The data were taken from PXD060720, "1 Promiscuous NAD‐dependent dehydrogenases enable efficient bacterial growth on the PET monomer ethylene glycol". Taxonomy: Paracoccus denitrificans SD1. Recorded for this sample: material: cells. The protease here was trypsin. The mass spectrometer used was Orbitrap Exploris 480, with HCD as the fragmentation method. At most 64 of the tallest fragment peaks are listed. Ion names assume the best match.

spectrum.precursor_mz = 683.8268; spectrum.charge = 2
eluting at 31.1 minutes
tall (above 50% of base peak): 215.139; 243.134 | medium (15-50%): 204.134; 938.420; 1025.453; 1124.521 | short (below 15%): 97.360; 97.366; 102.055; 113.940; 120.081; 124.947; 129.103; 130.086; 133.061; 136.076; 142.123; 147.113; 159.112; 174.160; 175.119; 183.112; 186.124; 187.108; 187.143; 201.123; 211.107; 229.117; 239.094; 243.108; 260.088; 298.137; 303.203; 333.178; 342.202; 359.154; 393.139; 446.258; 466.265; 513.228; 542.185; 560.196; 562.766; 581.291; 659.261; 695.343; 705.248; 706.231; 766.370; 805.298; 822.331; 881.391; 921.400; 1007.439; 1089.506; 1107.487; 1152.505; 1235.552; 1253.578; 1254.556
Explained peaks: 147.113 is y1+ +K, 204.134 is y2+ +G, 303.203 is y3+ +V, 466.265 is y4+ +Y, 581.291 is y5+ +D, 766.370 is y7+ +AN, 881.391 is y8+ +D, 938.420 is y9+ +G, 1025.453 is y10+ +S, 513.228 is y10++, 1124.521 is y11+ +V, 562.766 is y11++, 243.134 is b2+ +IE, 342.202 is b3+ +V, 129.103 is y1-H2O+, 130.086 is y1-NH3+, 186.124 is y2-H2O+, 187.108 is y2-NH3+, 921.400 is y9-NH3+, 1007.439 is y10-H2O+, 1107.487 is y11-NH3+, 1235.552 is y12-H2O+, 215.139 is a2+, 201.123 is internal EV-CO, 211.107 is internal EV-H2O, 229.117 is internal EV, 260.088 is internal SGD, 359.154 is internal VSGD, 393.139 is internal NDY, 102.055 is immonium E, 136.076 is immonium Y
ID: IEVSGDANDYVGK - almost certain
Modifications: none | Share of listed intensity explained: 83% | Backbone bonds with an ion: 10 of 12 | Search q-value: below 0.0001 | Taxon: Paracoccus denitrificans | Neutral mass: 1365.639 Da | Order not shown by the fragments: I1-E2, A7-N8